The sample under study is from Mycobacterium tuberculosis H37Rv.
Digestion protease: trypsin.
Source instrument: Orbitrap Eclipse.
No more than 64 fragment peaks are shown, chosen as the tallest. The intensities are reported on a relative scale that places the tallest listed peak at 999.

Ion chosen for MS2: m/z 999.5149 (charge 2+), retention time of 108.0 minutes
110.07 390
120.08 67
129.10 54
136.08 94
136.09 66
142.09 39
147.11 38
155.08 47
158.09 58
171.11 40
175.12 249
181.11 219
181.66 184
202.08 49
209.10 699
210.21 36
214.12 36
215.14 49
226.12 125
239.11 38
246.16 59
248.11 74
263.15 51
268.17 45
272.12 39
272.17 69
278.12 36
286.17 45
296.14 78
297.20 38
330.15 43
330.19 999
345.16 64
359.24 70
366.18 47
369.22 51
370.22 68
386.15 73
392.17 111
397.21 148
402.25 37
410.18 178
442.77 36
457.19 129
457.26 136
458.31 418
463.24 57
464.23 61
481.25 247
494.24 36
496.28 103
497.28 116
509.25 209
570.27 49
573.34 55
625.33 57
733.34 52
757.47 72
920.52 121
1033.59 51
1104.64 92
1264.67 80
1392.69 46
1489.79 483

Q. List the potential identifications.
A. HASNVPQC[+57.0215]ALYLADVIAR
Posterior probability: 99%
Competing matches: -

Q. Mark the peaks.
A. imm(H) = 110.07 | imm(Y) = 136.08 | y1-NH3 = 158.09 | y1 = 175.12 | a2 = 181.11 | int. SN = 202.08 | b2 = 209.10 | int. PQ = 226.12 | y2 = 246.16 | b3-H2O = 278.12 | b3 = 296.14 | int. C[+57.0215]AL = 345.16 | y3 = 359.24 | int. PQC[+57.0215] = 386.15 | b4-H2O = 392.17 | b4 = 410.18 | int. PQC[+57.0215]A = 457.19 | y4 = 458.31 | a5 = 481.25 | b5 = 509.25 | y5 = 573.34 | y7 = 757.47 | y8 = 920.52 | y10 = 1104.64 | y11 = 1264.67 | y13 = 1489.79

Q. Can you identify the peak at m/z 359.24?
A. The signal at m/z 359.24 is annotated y3: the last 3 residues (IAR), charge 1+.

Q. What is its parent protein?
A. Succinate-semialdehyde dehydrogenase [NADP(+)] 1 (gabD1, P9WNX9), residues 158 to 175.